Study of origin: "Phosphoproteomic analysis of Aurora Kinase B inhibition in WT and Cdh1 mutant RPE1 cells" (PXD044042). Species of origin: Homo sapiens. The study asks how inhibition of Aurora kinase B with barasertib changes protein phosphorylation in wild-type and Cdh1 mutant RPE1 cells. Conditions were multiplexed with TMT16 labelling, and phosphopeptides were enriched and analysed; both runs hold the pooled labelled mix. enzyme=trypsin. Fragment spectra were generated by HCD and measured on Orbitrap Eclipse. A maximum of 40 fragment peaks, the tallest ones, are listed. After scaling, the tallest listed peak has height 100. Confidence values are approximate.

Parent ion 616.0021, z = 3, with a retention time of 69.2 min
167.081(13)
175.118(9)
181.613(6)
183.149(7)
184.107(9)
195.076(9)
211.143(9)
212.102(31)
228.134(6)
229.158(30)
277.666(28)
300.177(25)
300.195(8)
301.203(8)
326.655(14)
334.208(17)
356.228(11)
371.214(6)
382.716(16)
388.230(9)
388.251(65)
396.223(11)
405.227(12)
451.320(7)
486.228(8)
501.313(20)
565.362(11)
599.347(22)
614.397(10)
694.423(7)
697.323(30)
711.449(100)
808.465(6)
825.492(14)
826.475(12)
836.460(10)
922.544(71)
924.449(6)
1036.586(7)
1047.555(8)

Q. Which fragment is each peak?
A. y1 +R at 175.118, y3 +NV at 388.230, y4 +I at 501.313, y5 +L at 614.397, y6 +P at 711.449, y6 2+ at 356.228, y7 +N at 825.492, y8 +P at 922.544, y9 +N at 1036.586, b1 +(+304.21)-T(+79.97) at 486.228, b3 +PN at 697.323, b5 +LN at 924.449, y6-NH3 at 694.423, y7-NH3 at 808.465, b3-H3PO4 at 599.347, b5-H3PO4 at 826.475, int PL-CO at 183.149, int PN-CO at 184.107, int PL at 211.143, int PN at 212.102, int NL at 228.134

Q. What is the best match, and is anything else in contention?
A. (+304.21)-T(+79.97)PNLNPNPLINVR
Confidence in the match: almost certain

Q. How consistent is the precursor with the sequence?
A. Compared with the calculated m/z (616.0018), the error amounts to +0.6 ppm.

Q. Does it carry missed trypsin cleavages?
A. Missed cleavages: none.

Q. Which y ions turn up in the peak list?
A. y1, y3, y4, y5, y6, y7, y8 and y9.